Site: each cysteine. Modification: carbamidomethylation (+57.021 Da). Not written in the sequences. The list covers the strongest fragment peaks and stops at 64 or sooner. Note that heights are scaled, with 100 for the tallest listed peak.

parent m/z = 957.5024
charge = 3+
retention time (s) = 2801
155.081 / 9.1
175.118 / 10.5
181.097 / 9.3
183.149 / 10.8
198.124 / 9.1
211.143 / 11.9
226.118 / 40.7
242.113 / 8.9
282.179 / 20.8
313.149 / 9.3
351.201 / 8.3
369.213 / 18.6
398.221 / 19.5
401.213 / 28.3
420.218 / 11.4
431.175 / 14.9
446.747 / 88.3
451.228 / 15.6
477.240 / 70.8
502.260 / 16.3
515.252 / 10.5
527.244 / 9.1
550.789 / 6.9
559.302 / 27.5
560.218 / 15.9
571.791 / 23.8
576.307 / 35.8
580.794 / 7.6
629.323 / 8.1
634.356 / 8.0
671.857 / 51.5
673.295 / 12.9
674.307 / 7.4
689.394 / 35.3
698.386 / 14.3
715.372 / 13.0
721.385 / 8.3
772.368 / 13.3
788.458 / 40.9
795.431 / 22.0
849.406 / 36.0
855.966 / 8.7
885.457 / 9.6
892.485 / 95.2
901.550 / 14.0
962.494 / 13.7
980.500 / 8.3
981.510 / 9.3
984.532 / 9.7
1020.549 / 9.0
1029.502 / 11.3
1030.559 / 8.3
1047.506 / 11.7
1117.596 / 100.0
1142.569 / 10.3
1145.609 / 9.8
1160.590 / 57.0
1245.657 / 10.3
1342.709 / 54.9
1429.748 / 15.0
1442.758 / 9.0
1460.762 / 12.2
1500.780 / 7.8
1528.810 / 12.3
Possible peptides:
1. SPGPSTPPGAPTLPLASPGAPQPPPVTPER, probability 99%
Precursor error: -4.2 ppm; Matched intensity: 65%; Source protein: von Willebrand factor C and EGF domain-containing protein (VWCE, Q96DN2); Precursor neutral mass: 2869.485 Da; Order taken from the database: S1-G3, P4-T6, P7-A10, P11-T12, P14-L15, G19-A20, P25-V26, P28-E29
Peaks accounted for:
| m/z | ion |
|---|---|
| 175.118 | y1 +R |
| 401.213 | y3 +PE |
| 502.260 | y4 +T |
| 698.386 | y6 +PV |
| 795.431 | y7 +P |
| 398.221 | y7^2+ |
| 892.485 | y8 +P |
| 446.747 | y8^2+ |
| 1020.549 | y9 +Q |
| 1117.596 | y10 +P |
| 559.302 | y10^2+ |
| 1245.657 | y12 +GA |
| 1342.709 | y13 +P |
| 671.857 | y13^2+ |
| 1429.748 | y14 +S |
| 715.372 | y14^2+ |
| 1500.780 | y15 +A |
| 855.966 | y17^2+ +PL |
| 242.113 | b3 +SPG |
| 527.244 | b6 +PST |
| 849.406 | b10 |
| 1047.506 | b12 +PT |
| 1160.590 | b13 +L |
| 550.789 | y10-NH3^2+ |
| 1029.502 | b12-H2O |
| 155.081 | int PG |
| 183.149 | int LP-CO |
| 198.124 | int PQ-CO |
| 211.143 | int LP |
| 226.118 | int PQ |
| 282.179 | int PLA |
| 313.149 | int ASPG |
| 369.213 | int PLAS |
| 451.228 | int PGAPQ |

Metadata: The sample material stems from Homo sapiens. Fragmentation = HCD.